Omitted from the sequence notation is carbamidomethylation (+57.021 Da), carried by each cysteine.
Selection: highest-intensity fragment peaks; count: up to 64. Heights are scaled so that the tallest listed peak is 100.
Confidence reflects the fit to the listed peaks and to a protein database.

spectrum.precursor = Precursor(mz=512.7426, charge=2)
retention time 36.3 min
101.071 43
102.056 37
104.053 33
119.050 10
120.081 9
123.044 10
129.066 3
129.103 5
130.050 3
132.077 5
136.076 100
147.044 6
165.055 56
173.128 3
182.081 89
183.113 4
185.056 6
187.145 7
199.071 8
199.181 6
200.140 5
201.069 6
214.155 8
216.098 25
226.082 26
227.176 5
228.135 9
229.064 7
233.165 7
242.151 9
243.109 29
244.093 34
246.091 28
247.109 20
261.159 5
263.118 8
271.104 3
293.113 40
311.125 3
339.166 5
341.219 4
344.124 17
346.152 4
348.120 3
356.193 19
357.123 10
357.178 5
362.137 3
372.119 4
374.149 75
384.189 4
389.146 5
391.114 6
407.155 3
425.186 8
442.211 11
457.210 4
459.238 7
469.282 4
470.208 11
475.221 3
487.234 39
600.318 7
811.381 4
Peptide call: MNQLINEY (confidence 99%)
Modifications: none
Theoretical neutral mass: 1023.4695 Da
Matched intensity: 74%
Cleavages seen: 6 of 7
Measured neutral mass: 1023.471 Da
Interpreted peaks: 182.081 [y1+] | 311.125 [y2+] | 246.091 [b2+] | 374.149 [b3+] | 487.234 [b4+] | 600.318 [b5+] | 293.113 [y2-H2O+] | 407.155 [y3-H2O+] | 229.064 [b2-NH3+] | 357.123 [b3-NH3+] | 470.208 [b4-NH3+] | 346.152 [a3+] | 459.238 [a4+] | 199.181 [internal LI-CO] | 200.140 [internal IN-CO] | 214.155 [internal QL-CO] | 216.098 [internal NE-CO] | 226.082 [internal NE-H2O] | 227.176 [internal LI] | 228.135 [internal IN] | 242.151 [internal QL] | 243.109 [internal NQ] | 244.093 [internal NE] | 339.166 [internal INE-H2O] | 341.219 [internal LIN] | 356.193 [internal NQL] | 357.178 [internal INE] | 101.071 [immonium Q] | 102.056 [immonium E] | 104.053 [immonium M] | 136.076 [immonium Y]

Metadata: The proteins were cleaved with trypsin. Mass spectrometer Q Exactive HF, fragmentation HCD.